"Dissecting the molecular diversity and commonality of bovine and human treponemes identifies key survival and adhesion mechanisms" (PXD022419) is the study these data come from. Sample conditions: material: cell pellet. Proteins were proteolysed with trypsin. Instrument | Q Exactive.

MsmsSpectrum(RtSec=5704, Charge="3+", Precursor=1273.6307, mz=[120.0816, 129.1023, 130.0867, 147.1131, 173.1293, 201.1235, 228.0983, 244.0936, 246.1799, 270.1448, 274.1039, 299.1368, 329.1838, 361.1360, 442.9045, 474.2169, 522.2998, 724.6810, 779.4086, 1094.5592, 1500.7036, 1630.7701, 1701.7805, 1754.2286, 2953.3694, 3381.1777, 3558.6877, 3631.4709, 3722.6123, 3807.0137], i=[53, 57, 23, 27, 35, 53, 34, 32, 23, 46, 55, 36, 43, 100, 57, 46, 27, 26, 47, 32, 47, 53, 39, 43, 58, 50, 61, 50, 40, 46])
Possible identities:
- ISSADPSNSSSAFAQLTNILLAMGGYEDAKAWEFVK, 60%
Precursor neutral mass: 3817.870 Da
Fragment matches: y1+ = 147.1131, y2+ = 246.1799, y4+ = 522.2998, y6+ = 779.4086, y14+ = 1630.7701, y15+ = 1701.7805, b2+ = 201.1235, b5+ = 474.2169, y1-H2O+ = 129.1023, y1-NH3+ = 130.0867, b3-H2O+ = 270.1448, a2+ = 173.1293, SAD internal = 274.1039, PSN internal = 299.1368, LTN internal = 329.1838, SSAD internal = 361.1360, imm F = 120.0816